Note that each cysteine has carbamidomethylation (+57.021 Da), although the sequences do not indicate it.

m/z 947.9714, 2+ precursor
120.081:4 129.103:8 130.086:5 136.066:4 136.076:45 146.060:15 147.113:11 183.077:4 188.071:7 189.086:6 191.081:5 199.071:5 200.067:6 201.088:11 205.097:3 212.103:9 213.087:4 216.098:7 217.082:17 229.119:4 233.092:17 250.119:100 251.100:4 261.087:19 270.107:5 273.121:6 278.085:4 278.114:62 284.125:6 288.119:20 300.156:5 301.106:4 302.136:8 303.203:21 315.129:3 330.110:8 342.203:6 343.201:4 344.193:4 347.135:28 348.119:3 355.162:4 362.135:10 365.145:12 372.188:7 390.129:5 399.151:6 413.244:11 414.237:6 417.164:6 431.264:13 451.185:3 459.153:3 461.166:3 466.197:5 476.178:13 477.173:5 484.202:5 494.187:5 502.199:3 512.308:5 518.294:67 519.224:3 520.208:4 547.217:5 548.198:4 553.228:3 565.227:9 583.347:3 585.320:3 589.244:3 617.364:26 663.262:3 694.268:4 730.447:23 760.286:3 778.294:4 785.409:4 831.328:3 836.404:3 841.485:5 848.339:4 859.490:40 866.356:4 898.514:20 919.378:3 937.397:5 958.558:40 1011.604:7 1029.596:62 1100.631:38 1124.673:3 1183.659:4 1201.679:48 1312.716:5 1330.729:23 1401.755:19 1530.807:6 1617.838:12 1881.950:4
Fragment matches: y1 at 147.113, y3 at 303.203, y4 at 431.264, y5 at 518.294, y6 at 617.364, y7 at 730.447, y8 at 859.490, y9 at 958.558, y10 at 1029.596, y11 at 1100.631, y12 at 1201.679, y13 at 1330.729, y14 at 1401.755, y15 at 1530.807, y16 at 1617.838, b2 at 278.114, b3 at 365.145, b4 at 494.187, b5 at 565.227, b6 at 694.268, b8 at 866.356, b9 at 937.397, y1-H2O at 129.103, y1-NH3 at 130.086, y4-NH3 at 414.237, y8-H2O at 841.485, y12-H2O at 1183.659, y13-H2O at 1312.716, b2-NH3 at 261.087, b3-H2O at 347.135, b3-NH3 at 348.119, b4-H2O at 476.178, b5-H2O at 547.217, b5-NH3 at 548.198, b7-NH3 at 778.294, b8-H2O at 848.339, b9-H2O at 919.378, a2 at 250.119, a4 at 466.197, int EA-H2O at 183.077, int SE-CO at 189.086, int SE-H2O at 199.071, int EA at 201.088, int SQ at 216.098, int SE at 217.082, int VE at 229.119, int SEA-H2O at 270.107, int SQG at 273.121, int AET-H2O at 284.125, int SEA at 288.119, int AVE at 300.156, int AET at 302.136, int VEL at 342.203, int VSQG at 372.188, int SEAE at 417.164, int YSEA at 451.185, immonium Y at 136.076
Call: NYSEAETAAVELVSQGVK, firm
Calculated monoisotopic mass: 1893.9320 Da
Precursor mass error: -2.0 ppm
Intensity explained: 80%
Bonds covered: 15 of 17
Observed mass: 1893.928 Da

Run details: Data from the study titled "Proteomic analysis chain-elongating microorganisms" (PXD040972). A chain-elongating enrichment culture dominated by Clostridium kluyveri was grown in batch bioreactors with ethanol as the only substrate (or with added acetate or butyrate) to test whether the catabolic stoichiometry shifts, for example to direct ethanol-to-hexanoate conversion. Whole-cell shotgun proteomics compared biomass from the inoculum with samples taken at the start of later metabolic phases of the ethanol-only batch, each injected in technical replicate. Recorded for this sample: organism: Clostridium kluyveri-dominated enrichment culture; material: cell pellet; medium: mineral medium. Enzyme used for proteolysis: trypsin. Fragmentation was carried out by HCD, with Q Exactive as the instrument.